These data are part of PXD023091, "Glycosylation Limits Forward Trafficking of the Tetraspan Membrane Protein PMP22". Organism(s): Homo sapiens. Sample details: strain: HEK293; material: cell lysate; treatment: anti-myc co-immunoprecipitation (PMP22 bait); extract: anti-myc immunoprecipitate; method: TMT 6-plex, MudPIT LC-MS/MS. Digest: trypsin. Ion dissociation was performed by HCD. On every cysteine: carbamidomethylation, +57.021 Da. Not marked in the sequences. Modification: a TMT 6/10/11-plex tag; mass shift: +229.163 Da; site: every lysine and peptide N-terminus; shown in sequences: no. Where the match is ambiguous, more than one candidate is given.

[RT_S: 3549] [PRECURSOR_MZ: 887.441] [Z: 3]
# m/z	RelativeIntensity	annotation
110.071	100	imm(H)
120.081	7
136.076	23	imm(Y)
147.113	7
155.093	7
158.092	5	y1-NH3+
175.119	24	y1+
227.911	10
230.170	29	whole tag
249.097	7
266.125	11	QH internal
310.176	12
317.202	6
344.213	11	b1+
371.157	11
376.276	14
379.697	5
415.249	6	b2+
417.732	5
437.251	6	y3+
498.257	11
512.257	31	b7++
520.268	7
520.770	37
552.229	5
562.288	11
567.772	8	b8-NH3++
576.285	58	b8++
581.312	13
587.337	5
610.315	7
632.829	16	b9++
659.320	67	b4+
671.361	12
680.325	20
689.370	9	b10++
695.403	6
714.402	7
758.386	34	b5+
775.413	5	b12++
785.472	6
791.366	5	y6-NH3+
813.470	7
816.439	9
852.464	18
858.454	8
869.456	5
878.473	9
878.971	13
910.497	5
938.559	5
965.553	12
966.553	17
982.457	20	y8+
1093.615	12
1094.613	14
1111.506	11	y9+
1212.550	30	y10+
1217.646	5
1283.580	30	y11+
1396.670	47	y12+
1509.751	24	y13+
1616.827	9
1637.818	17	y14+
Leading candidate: NAEDVQHQILATESSNQEYVR [almost certain, 99%]
PTMs: only the fixed ones
Calculated mass: 2659.3041 Da
Cleavages seen: 13 of 20
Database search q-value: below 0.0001
Protein match: Hyaluronan mediated motility receptor (HMMR, O75330)
Organism: Homo sapiens
Precursor neutral mass: 2659.301 Da